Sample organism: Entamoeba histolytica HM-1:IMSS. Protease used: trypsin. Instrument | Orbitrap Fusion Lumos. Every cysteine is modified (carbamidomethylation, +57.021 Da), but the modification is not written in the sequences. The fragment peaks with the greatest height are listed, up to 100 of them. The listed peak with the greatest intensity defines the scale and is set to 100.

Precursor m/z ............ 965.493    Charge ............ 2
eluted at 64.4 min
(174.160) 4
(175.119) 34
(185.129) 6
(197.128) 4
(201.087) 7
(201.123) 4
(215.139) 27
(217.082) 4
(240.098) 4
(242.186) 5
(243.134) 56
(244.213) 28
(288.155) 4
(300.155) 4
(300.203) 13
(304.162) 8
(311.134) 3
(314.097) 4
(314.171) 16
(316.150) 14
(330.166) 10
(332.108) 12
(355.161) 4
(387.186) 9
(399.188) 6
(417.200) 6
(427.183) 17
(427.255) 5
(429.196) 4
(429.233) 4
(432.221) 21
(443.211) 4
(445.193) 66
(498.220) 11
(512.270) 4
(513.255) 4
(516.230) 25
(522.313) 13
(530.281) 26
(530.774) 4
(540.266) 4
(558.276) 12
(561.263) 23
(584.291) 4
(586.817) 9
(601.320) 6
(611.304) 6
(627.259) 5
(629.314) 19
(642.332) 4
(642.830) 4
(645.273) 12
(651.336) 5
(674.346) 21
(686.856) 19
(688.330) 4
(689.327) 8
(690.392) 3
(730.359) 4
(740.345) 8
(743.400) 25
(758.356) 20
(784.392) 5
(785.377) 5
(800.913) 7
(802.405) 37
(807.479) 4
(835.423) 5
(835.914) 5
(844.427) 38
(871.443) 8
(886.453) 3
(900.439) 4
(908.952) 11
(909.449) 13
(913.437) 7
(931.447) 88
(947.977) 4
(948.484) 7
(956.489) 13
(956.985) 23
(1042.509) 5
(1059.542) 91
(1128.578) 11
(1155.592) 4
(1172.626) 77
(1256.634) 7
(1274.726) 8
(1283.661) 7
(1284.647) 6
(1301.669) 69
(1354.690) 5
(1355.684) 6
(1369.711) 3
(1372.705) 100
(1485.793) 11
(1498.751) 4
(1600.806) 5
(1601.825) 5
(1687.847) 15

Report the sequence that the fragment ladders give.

Charge 2+ and m/z 965.493 put the neutral mass of the precursor at 1928.971 Da.

y ladder from the C-terminus, baseline water + proton = 19.018:
y1 175.119: +156.101 = R
y2 304.162: +129.043 = E
y3 432.221: +128.059 = Q
y4 561.263: +129.042 = E
y5 674.346: +113.083 = L/I
y6 802.405: +128.059 = Q
y7 931.447: +129.042 = E
y8 1059.542: +128.095 = K
y9 1172.626: +113.084 = L/I
y10 1301.669: +129.043 = E
y11 1372.705: +71.036 = A
y12 1485.793: +113.088 = L/I
y13 1600.806: +115.013 = D
y14 1687.847: +87.041 = S
Step from the final y ion to the whole peptide (MH+): 242.13 = a gap that could be E + L/I, or K + N

In the b series, reading runs from the N-terminus and begins at a proton (1.007):
b2 243.134: +242.127 = a gap that could be E + L/I, or K + N
b3 330.166: +87.032 = S
b4 445.193: +115.027 = D
b5 558.276: +113.083 = L/I
b6 629.314: +71.038 = A
b7 758.356: +129.042 = E
b8 871.443: +113.087 = L/I
b10 1128.578: +257.135 = a gap that could be A + W, or E + K, or R + T
b11 1256.634: +128.056 = Q
b12 1369.711: +113.077 = L/I
b13 1498.751: +129.040 = E
(MH+ - H2O) less the final b ion: 413.22 = an open gap

Combined: <242.127>SDLAELKEQLEQER. These steps give only the mass of each gap. I and L are not distinguished.

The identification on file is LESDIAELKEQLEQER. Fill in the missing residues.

242.127 Da is LE, whose residues add up to 242.127.
The whole peptide comes to 1928.969 Da, against 1928.971 measured.

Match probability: 0.99
Matched peaks: 175.119 is y_1; 185.129 is IA internal; 201.087 is AE internal; 215.139 is a_2; 217.082 is ES internal; 242.186 is LK internal; 243.134 is b_2; 300.155 is DIA internal; 304.162 is y_2; 314.097 is ESD-H2O internal; 314.171 is IAE internal; 316.150 is SDI internal; 330.166 is b_3; 332.108 is ESD internal; 387.186 is SDIA internal; 417.200 is a_4; 427.183 is b_4-H2O; 427.255 is IAEL internal; 429.196 is DIAE internal; 432.221 is y_3; 445.193 is b_4; 530.281 is a_5; 540.266 is b_5-H2O; 558.276 is b_5; 561.263 is y_4; 586.817 is y_9 2+; 601.320 is a_6; 611.304 is b_6-H2O; 629.314 is b_6; 642.332 is y_10-H2O 2+; 642.830 is y_10-NH3 2+; 651.336 is y_10 2+; 674.346 is y_5; 686.856 is y_11 2+; 730.359 is a_7; 740.345 is b_7-H2O; 743.400 is y_12 2+; 758.356 is b_7; 784.392 is y_6-H2O; 785.377 is y_6-NH3; 800.913 is y_13 2+; 802.405 is y_6; 835.423 is y_14-H2O 2+; 835.914 is y_14-NH3 2+; 844.427 is y_14 2+; 871.443 is b_8; 900.439 is y_15-NH3 2+; 908.952 is y_15 2+; 909.449 is y_15 2+ 13C; 913.437 is y_7-H2O; 931.447 is y_7; 956.489 is prec-H2O 2+; 956.985 is prec-NH3 2+; 1042.509 is y_8-NH3; 1059.542 is y_8; 1128.578 is b_10; 1155.592 is y_9-NH3; 1172.626 is y_9; 1256.634 is b_11; 1283.661 is y_10-H2O; 1284.647 is y_10-NH3; 1301.669 is y_10; 1354.690 is y_11-H2O; 1355.684 is y_11-NH3; 1369.711 is b_12; 1372.705 is y_11; 1485.793 is y_12; 1498.751 is b_13; 1600.806 is y_13; 1687.847 is y_14